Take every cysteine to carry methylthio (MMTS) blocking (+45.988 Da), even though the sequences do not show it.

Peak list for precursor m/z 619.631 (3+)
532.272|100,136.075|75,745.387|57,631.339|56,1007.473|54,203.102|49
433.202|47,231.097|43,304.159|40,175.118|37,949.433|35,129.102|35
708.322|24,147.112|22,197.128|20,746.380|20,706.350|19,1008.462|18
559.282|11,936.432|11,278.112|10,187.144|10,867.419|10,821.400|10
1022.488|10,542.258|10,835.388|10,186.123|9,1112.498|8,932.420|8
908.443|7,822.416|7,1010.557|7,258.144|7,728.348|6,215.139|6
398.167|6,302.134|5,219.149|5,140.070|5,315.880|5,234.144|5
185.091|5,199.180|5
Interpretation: KSTQNFENYNVVEER 0.99
Molecular formula: C79H121N23O29; Share of listed intensity explained: 57%; Protein match: Uncharacterized protein YLR407W (YLR407W, Q06070); Protein positions: 115-129; Precursor neutral mass: 1855.871 Da; Order not shown by the fragments: K1-N5
Labelled peaks: 175.118 y1; 304.159 y2; 433.202 y3; 532.272 y4; 631.339 y5; 745.387 y6; 908.443 y7; 1022.488 y8; 559.282 b5; 706.350 b6; 835.388 b7; 949.433 b8; 1112.498 b9; 728.348 y6-NH3; 542.258 b5-NH3; 278.112 int NY; 136.075 imm(Y)
Likely co-fragmented peptide: TEADIDEMVSK/2 at m/z 619.28, with 147.112 y1; 231.097 b2; 234.144 y2; 302.134 b3; 708.322 y6; 821.400 y7; 936.432 y8; 1007.473 y9

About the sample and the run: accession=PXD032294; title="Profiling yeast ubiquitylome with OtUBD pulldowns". This one is from Saccharomyces cerevisiae. Sample details: material: whole cell lysate, affinity pulldown eluate; medium: YPD; time: mid-exponential phase. Digestion: trypsin. Analysis was carried out on Q Exactive.